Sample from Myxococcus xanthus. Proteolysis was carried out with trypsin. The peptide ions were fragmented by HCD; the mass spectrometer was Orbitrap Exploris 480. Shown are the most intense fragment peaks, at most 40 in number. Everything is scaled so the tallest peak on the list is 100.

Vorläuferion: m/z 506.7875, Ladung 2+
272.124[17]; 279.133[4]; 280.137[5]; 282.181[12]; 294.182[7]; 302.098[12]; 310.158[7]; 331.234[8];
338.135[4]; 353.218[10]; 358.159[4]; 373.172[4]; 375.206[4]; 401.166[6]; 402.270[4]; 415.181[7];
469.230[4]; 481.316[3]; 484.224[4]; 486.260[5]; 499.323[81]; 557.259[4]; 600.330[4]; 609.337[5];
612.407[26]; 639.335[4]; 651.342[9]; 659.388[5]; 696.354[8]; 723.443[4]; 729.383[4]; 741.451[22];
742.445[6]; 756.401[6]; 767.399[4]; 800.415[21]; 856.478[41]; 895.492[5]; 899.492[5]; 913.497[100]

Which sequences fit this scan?
VGDELPALAK (very strong, 99%)

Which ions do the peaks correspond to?
331.234 y3 +LAK, 402.270 y4 +A, 499.323 y5 +P, 612.407 y6 +L, 741.451 y7 +E, 856.478 y8 +D, 913.497 y9 +G, 272.124 b3 +VGD, 401.166 b4 +E, 723.443 y7-18, 895.492 y9-18, 373.172 a4, 282.181 internal-LPA, 302.098 internal-GDE, 353.218 internal-PALA, 358.159 internal-DEL, 415.181 internal-GDEL